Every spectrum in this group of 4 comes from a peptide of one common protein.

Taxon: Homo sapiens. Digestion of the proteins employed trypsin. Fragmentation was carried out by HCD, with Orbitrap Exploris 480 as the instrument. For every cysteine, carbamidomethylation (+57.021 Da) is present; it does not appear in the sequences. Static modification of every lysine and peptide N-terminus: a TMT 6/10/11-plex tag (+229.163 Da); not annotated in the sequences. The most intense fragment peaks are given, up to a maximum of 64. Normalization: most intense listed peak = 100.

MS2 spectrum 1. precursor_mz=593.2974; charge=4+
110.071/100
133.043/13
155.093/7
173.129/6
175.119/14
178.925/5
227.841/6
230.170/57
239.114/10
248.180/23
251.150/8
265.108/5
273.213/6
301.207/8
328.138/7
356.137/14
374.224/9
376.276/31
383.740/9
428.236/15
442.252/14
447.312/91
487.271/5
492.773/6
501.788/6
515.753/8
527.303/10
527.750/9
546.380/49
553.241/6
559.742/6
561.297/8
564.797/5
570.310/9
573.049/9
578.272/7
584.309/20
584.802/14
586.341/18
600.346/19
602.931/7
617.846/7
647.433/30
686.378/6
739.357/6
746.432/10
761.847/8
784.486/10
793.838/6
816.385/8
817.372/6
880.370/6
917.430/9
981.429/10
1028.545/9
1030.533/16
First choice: M(ox)DVCETHLHW(diox)HTVAK
Confidence: very likely, 90%
Peak assignments:
110.071/100 (H immonium)
133.043/13 (C(cam) immonium)
155.093/7 (none)
173.129/6 (none)
175.119/14 (none)
178.925/5 (none)
227.841/6 (none)
230.170/57 (tag ion)
239.114/10 (TH internal)
248.180/23 (none)
251.150/8 (HL internal)
265.108/5 (none)
273.213/6 (none)
301.207/8 (none)
328.138/7 (HW(diox)-CO internal)
356.137/14 (HW(diox) internal)
374.224/9 (none)
376.276/31 (y1)
383.740/9 (y5-H2O^2)
428.236/15 (b2-CH4SO)
442.252/14 (none)
447.312/91 (y2)
487.271/5 (none)
492.773/6 (y6-H2O^2)
501.788/6 (y6^2)
515.753/8 (none)
527.303/10 (b3-CH4SO)
527.750/9 (none)
546.380/49 (y3)
553.241/6 (none)
559.742/6 (b7^2)
561.297/8 (y7-H2O^2)
564.797/5 (none)
570.310/9 (y7^2)
573.049/9 (none)
578.272/7 (none)
584.309/20 (none)
584.802/14 (none)
586.341/18 (none)
600.346/19 (none)
602.931/7 (none)
617.846/7 (y8-H2O^2)
647.433/30 (y4)
686.378/6 (y9-H2O^2)
739.357/6 (none)
746.432/10 (none)
761.847/8 (none)
784.486/10 (y5)
793.838/6 (b10^2)
816.385/8 (none)
817.372/6 (none)
880.370/6 (b5)
917.430/9 (none)
981.429/10 (b6)
1028.545/9 (none)
1030.533/16 (none)

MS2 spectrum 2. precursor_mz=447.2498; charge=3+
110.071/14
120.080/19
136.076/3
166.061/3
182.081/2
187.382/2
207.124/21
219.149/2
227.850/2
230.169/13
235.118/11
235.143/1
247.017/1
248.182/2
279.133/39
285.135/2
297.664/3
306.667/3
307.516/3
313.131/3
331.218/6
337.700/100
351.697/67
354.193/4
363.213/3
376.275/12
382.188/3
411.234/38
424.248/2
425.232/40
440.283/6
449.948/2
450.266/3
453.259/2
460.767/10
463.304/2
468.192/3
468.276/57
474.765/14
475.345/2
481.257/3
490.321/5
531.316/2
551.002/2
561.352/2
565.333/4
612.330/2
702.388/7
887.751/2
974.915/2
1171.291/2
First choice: THPHFVIPY
Confidence: near certain, 99%
Peak assignments:
110.071/14 (H immonium)
120.080/19 (F immonium)
136.076/3 (Y immonium)
166.061/3 (none)
182.081/2 (y1)
187.382/2 (none)
207.124/21 (HP-CO internal)
219.149/2 (none)
227.850/2 (none)
230.169/13 (tag ion)
235.118/11 (HP internal)
235.143/1 (none)
247.017/1 (none)
248.182/2 (none)
279.133/39 (y2)
285.135/2 (HF internal)
297.664/3 (none)
306.667/3 (none)
307.516/3 (none)
313.131/3 (none)
331.218/6 (b1)
337.700/100 (none)
351.697/67 (b4^2)
354.193/4 (none)
363.213/3 (none)
376.275/12 (none)
382.188/3 (PHF internal)
411.234/38 (none)
424.248/2 (none)
425.232/40 (b5^2)
440.283/6 (a2)
449.948/2 (none)
450.266/3 (b2-H2O)
453.259/2 (none)
460.767/10 (none)
463.304/2 (none)
468.192/3 (none)
468.276/57 (b2)
474.765/14 (b6^2)
475.345/2 (none)
481.257/3 (PHFV internal)
490.321/5 (none)
531.316/2 (none)
551.002/2 (none)
561.352/2 (none)
565.333/4 (b3)
612.330/2 (none)
702.388/7 (b4)
887.751/2 (none)
974.915/2 (none)
1171.291/2 (none)

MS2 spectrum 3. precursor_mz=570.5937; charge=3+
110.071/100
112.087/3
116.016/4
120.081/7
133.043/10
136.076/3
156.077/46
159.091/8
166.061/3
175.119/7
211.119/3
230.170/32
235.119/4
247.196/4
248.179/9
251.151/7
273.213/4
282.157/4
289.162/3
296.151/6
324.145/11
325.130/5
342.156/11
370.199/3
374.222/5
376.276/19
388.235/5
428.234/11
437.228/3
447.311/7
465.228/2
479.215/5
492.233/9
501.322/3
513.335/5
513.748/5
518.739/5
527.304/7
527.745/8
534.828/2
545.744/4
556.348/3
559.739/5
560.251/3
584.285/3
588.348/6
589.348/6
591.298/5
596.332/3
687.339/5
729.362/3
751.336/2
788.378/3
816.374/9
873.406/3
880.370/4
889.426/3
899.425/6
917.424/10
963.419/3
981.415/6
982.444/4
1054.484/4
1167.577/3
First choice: M(ox)DVCETHLHWH
Confidence: near certain, 99%
Peak assignments:
110.071/100 (H immonium)
112.087/3 (none)
116.016/4 (none)
120.081/7 (none)
133.043/10 (C(cam) immonium)
136.076/3 (none)
156.077/46 (y1)
159.091/8 (W immonium)
166.061/3 (none)
175.119/7 (none)
211.119/3 (none)
230.170/32 (tag ion)
235.119/4 (none)
247.196/4 (none)
248.179/9 (none)
251.151/7 (HL internal)
273.213/4 (none)
282.157/4 (none)
289.162/3 (none)
296.151/6 (none)
324.145/11 (y2-H2O)
325.130/5 (none)
342.156/11 (y2)
370.199/3 (none)
374.222/5 (none)
376.276/19 (none)
388.235/5 (none)
428.234/11 (b2-CH4SO)
437.228/3 (LHW internal)
447.311/7 (none)
465.228/2 (none)
479.215/5 (y3)
492.233/9 (b2)
501.322/3 (none)
513.335/5 (none)
513.748/5 (none)
518.739/5 (none)
527.304/7 (b3-CH4SO)
527.745/8 (none)
534.828/2 (none)
545.744/4 (none)
556.348/3 (none)
559.739/5 (b7^2)
560.251/3 (y8^2)
584.285/3 (none)
588.348/6 (none)
589.348/6 (none)
591.298/5 (b3)
596.332/3 (none)
687.339/5 (none)
729.362/3 (y5)
751.336/2 (b4)
788.378/3 (none)
816.374/9 (b5-CH4SO)
873.406/3 (none)
880.370/4 (b5)
889.426/3 (none)
899.425/6 (none)
917.424/10 (b6-CH4SO)
963.419/3 (b6-H2O)
981.415/6 (b6)
982.444/4 (none)
1054.484/4 (b7-CH4SO)
1167.577/3 (none)

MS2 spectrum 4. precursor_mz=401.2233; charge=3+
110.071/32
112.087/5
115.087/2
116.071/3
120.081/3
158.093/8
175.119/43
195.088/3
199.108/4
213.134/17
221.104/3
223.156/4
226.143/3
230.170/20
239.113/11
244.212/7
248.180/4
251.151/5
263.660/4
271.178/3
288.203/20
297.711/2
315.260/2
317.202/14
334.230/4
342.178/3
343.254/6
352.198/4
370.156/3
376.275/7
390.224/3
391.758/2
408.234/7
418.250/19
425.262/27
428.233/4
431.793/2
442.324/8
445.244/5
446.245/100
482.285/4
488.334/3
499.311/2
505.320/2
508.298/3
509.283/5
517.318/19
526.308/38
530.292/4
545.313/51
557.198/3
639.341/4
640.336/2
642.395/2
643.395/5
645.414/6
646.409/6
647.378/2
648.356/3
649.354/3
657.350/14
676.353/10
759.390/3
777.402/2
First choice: SQ(deam)VMTHLR
Confidence: near certain, 99%
Peak assignments:
110.071/32 (H immonium)
112.087/5 (R-NH3 immonium)
115.087/2 (none)
116.071/3 (none)
120.081/3 (none)
158.093/8 (y1-NH3)
175.119/43 (y1)
195.088/3 (none)
199.108/4 (none)
213.134/17 (y3^2)
221.104/3 (TH-H2O internal)
223.156/4 (HL-CO internal)
226.143/3 (none)
230.170/20 (tag ion)
239.113/11 (TH internal)
244.212/7 (none)
248.180/4 (none)
251.151/5 (HL internal)
263.660/4 (y4^2)
271.178/3 (y2-NH3)
288.203/20 (y2)
297.711/2 (none)
315.260/2 (none)
317.202/14 (b1)
334.230/4 (none)
342.178/3 (none)
343.254/6 (none)
352.198/4 (THL internal)
370.156/3 (MTH internal)
376.275/7 (none)
390.224/3 (none)
391.758/2 (none)
408.234/7 (y3-NH3)
418.250/19 (a2)
425.262/27 (y3)
428.233/4 (b2-H2O)
431.793/2 (none)
442.324/8 (none)
445.244/5 (none)
446.245/100 (b2)
482.285/4 (none)
488.334/3 (none)
499.311/2 (none)
505.320/2 (none)
508.298/3 (y4-H2O)
509.283/5 (y4-NH3)
517.318/19 (a3)
526.308/38 (y4)
530.292/4 (none)
545.313/51 (b3)
557.198/3 (none)
639.341/4 (y5-H2O)
640.336/2 (none)
642.395/2 (none)
643.395/5 (none)
645.414/6 (none)
646.409/6 (none)
647.378/2 (none)
648.356/3 (a4)
649.354/3 (none)
657.350/14 (y5)
676.353/10 (b4)
759.390/3 (b5-H2O)
777.402/2 (b5)

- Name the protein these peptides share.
  Amyloid-beta precursor protein (APP, P05067).

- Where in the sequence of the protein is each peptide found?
  THPHFVIPY (107-115), MDVCETHLHWH (141-151), MDVCETHLHWHTVAK (141-155), SQVMTHLR (528-535).

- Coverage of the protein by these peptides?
  4% coverage, from 32 of 770 residues.